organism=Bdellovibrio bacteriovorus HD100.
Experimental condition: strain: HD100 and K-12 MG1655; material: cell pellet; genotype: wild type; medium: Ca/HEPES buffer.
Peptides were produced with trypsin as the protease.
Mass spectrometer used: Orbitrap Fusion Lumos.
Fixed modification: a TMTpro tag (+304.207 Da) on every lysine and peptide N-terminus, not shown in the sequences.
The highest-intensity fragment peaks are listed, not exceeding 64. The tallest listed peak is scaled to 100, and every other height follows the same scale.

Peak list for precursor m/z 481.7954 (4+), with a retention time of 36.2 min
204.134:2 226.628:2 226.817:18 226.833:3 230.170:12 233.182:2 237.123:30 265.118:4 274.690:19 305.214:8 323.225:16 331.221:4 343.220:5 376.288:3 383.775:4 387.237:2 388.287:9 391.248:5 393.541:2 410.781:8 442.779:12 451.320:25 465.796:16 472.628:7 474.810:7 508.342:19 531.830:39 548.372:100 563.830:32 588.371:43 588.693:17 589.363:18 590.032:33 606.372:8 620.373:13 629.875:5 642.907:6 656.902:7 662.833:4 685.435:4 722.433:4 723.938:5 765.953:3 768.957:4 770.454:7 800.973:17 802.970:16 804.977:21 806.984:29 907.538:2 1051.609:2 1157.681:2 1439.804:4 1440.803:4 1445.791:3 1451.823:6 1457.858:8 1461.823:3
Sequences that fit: {"M[+15.9949]KQNLHPK": "more likely than not, 65%", "M[+15.9949]KQNIHPK": "less likely, 35%"}
Annotated peaks for the leading candidate:
- y2^2+, 274.690
- intact tag, 305.214
- y3^2+, 343.220
- y4-NH3^2+, 391.248
- b2^2+, 442.779
- y1, 451.320
- parent-CH4SO^4+, 465.796
- y2, 548.372
- b4^2+, 563.830
- b5^2+, 620.373
- y3, 685.435